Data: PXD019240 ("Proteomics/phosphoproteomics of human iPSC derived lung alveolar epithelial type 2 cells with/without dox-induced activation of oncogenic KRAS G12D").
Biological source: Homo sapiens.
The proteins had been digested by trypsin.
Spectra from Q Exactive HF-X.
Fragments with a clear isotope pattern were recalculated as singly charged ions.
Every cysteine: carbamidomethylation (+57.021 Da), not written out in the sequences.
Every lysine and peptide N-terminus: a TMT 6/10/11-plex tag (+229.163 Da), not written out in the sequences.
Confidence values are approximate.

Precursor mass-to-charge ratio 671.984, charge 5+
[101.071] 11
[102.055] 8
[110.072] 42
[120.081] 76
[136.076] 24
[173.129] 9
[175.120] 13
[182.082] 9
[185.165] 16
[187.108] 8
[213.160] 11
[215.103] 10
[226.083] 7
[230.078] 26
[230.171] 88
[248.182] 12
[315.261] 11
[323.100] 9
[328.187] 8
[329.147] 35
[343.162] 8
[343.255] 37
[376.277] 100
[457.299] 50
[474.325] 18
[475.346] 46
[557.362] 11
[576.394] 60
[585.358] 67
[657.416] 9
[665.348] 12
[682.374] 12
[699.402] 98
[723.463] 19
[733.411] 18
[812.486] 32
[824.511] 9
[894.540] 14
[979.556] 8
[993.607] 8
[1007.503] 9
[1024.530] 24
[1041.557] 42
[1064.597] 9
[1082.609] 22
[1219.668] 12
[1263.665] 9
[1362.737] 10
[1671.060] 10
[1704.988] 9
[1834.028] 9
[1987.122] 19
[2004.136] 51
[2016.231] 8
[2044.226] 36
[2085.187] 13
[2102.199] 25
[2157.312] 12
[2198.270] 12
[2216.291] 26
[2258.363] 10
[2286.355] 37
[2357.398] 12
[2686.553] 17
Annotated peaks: 376.28 = y1, 475.35 = y2, 576.39 = y3, 723.46 = y4, 824.51 = y5, 1082.61 = y8, 1219.67 = y9, 1704.99 = y11, 1834.03 = y12, 2004.14 = y14, 2216.29 = y16, 343.26 = b1, 457.30 = b2, 585.36 = b3, 699.40 = b4, 812.49 = b5, 1041.56 = b7, 1064.60 = y8-H2O, 1987.12 = y14-NH3, 2085.19 = y15-H2O, 2198.27 = y16-H2O, 682.37 = b4-NH3, 1024.53 = b7-NH3, 315.26 = a1, 557.36 = a3, 185.17 = internal VL-CO, 187.11 = internal DV-CO, 213.16 = internal VL, 215.10 = internal DV, 230.08 = internal ND, 328.19 = internal DVL, 329.15 = internal NDV, 343.16 = internal LND, 657.42 = internal GLEK, 101.07 = Q immonium, 102.06 = E immonium, 110.07 = H immonium, 120.08 = F immonium, 230.17 = whole tag
Candidate peptides:
* LNQNLNDVLVGLEKQHGSNTFTVK - 99%
Modifications: only the fixed ones | Chemical formula: C140[13C]12H250N37[15N]3O44 | Monoisotopic mass: 3354.8868 Da | Protein match: Myc box-dependent-interacting protein 1 (BIN1, O00499) | Location: 259-282 | Organism: Homo sapiens | Measured neutral mass: 3354.884 Da | Order not fixed by the main ion series: N6-D7, L9-V10, G11-L12, K14-Q15, G17-N19